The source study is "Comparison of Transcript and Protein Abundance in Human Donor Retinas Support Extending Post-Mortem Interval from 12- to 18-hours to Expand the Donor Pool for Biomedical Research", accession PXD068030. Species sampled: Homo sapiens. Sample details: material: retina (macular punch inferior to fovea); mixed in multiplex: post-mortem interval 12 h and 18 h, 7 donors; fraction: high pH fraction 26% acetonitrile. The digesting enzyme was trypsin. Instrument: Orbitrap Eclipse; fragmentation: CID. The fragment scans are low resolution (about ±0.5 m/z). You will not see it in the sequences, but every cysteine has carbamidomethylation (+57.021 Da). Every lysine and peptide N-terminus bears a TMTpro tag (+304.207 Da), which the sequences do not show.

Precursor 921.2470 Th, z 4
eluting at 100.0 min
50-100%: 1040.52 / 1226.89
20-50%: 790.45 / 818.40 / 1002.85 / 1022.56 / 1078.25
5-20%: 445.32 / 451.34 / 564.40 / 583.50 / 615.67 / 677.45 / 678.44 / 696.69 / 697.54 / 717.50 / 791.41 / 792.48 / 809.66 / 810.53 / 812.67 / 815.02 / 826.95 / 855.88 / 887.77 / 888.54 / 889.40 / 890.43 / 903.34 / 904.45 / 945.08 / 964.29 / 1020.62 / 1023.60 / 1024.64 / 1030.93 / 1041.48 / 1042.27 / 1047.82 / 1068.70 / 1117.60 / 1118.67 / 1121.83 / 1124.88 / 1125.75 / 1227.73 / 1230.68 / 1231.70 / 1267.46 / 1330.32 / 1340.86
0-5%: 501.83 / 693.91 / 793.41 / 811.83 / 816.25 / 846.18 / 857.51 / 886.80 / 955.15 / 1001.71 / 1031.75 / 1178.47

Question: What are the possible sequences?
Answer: AEDGIVLDLPLYPAHPQDFHEVEDLIK - almost certain, 99%

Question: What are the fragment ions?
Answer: 1040.52 -> y15^2 or b25^3, 1226.89 -> y18^2, 1078.25 -> b26^3, 1002.85 -> y23^3 or b24^3, 790.45 -> b5, 818.40 -> y18^3, 451.34 -> y1, 1230.68 -> b9, 564.40 -> y2, 1117.60 -> b8, 855.88 -> y19^3, 677.45 -> y3, 717.50 -> y9^2, 964.29 -> b23^3, 445.32 -> b6^2, 792.48 -> y4, 791.41 -> b5 iso1, 1231.70 -> b9 iso1, 1020.62 -> y6, 1340.86 -> y20^2, 1118.67 -> b8 iso1, 678.44 -> y3 iso1, 955.15 -> b15^2, 793.41 -> y4 iso1

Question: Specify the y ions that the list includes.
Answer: y1, y2, y3, y4, y6, y9, y18, y19 and y20.

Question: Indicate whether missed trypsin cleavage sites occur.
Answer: No site was missed.

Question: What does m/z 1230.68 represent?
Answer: m/z 1230.68 is identified as b9, representing the first 9 residues (AEDGIVLDL), charge 1+.

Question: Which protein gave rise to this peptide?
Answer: Phenazine biosynthesis-like domain-containing protein (PBLD, P30039), residues 115 to 141.